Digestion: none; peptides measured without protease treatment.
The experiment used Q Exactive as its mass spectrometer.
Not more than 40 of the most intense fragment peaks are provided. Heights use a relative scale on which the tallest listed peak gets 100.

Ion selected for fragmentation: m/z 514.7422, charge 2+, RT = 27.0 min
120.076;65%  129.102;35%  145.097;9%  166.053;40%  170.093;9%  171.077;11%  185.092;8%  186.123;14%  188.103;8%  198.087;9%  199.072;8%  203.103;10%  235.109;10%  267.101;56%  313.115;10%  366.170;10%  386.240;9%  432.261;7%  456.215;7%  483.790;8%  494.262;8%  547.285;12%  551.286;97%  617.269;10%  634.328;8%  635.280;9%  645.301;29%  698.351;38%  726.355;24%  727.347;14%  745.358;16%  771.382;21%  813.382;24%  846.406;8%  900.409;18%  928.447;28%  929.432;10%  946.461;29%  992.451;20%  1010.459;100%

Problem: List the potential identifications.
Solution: QSDFGKVTM[+15.9949]
ID confidence: confident, 99%
Competing matches: none

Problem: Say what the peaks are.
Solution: [(551.286, "y5"), (267.101, "y2"), (166.053, "y1"), (698.351, "y6"), (645.301, "b6-H2O"), (813.382, "y7"), (900.409, "y8"), (745.358, "b7-NH3"), (186.123, "internal-GK"), (203.103, "y2-CH4SO"), (313.115, "b3-H2O"), (366.170, "y3"), (386.240, "internal-GKVT"), (198.087, "b2-H2O"), (494.262, "y4"), (846.406, "b8-NH3"), (199.072, "b2-NH3"), (188.103, "a2"), (432.261, "internal-FGKV")]

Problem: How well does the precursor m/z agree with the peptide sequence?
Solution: The deviation from the calculated m/z of 514.7395 is +5.2 ppm.

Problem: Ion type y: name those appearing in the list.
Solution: y1, y2, y3, y4, y5, y6, y7 and y8.